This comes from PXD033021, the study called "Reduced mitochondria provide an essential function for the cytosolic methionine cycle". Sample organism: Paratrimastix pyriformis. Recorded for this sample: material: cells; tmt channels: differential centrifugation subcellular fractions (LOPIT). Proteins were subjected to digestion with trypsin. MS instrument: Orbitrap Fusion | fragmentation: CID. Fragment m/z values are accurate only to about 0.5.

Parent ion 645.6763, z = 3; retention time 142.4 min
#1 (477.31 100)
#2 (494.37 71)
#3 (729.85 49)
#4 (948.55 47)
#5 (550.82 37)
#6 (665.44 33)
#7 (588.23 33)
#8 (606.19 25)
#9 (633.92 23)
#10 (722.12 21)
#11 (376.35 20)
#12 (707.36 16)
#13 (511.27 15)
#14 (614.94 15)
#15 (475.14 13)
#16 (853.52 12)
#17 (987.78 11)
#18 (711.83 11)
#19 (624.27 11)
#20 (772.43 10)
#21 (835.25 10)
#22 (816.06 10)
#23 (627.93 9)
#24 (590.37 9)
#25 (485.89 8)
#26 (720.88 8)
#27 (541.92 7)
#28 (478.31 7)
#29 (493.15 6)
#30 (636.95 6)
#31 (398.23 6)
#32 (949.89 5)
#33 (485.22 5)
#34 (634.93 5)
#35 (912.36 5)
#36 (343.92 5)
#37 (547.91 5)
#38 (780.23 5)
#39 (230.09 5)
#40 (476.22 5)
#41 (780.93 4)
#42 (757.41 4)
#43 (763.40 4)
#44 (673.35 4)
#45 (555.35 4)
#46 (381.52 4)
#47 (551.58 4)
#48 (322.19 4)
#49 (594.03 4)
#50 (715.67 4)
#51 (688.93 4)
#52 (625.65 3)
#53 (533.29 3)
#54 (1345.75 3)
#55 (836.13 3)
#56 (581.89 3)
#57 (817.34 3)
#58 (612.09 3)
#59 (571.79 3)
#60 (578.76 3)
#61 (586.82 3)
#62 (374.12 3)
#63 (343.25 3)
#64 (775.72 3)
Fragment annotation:
y1+ +K(+229.16) 376.35
y2+ +T 477.31
y3+ +I 590.37
y7+ 987.78
y7++ 494.37
y8++ +I 550.82
y9++ +Q 614.94
y10++ +T 665.44
y11++ +I 722.12
y12++ +T 772.43
y13++ +S 816.06
b4+ 493.15
b5+ +I 606.19
b6+ +T 707.36
b7+ +Q 835.25
b8+ +I 948.55
b12+ 1345.75
b12++ 673.35
b13++ +I 729.85
b3-H2O+ 374.12
b7-H2O+ 817.34
b10-H2O++ 578.76
b13-H2O++ 720.88
b4-H2O+ or b8++ 475.14
b10++ or b5-H2O+ 588.23
y2+ 13C 478.31
b7+ 13C 836.13
Rank 1: (+42.01)-MMSTITQIPEGNITK(+229.16) - 0.99
PTMs: acetylation on the N-terminus and a TMT 6/10/11-plex tag on K15 | Formula: C80[13C]4H144N19[15N]O27S2 | Calculated monoisotopic mass: 1934.0056 Da | Matched intensity: 72% | Cleavages seen: 10 of 14 | Precursor neutral mass: 1934.007 Da